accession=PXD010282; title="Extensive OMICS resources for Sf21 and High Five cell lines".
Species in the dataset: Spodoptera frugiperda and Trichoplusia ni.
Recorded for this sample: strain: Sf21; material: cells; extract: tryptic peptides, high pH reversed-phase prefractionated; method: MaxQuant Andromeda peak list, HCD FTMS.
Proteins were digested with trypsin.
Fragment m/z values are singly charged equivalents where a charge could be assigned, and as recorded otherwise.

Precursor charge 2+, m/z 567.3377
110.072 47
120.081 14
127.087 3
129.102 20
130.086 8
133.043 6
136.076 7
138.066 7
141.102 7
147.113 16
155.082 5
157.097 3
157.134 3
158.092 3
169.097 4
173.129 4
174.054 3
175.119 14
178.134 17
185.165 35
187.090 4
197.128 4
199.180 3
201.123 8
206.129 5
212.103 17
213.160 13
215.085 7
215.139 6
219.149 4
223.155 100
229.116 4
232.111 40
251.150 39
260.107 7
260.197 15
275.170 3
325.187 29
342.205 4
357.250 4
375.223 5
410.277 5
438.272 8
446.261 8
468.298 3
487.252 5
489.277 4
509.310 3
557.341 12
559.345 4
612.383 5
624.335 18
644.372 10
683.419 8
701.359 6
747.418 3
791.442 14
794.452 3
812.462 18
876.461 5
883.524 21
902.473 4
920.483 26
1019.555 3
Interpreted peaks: imm H 110.07, y1-H2O 129.10, y1-NH3 130.09, y1 147.11, a2 223.16, b2 251.15, y2 260.20, int IPN 325.19, y3 375.22, int IPNL 438.27, y4 446.26, int PNLIA 509.31, y5 559.35, int PNLIAD 624.34, y8 883.52
Assignment: HIPNLIADIK
Confidence: near certain, 99%
Also possible: -
Mods: none | Formula: C52H88N14O14 | Matched intensity: 46% | Cleavages seen: 6 of 9 | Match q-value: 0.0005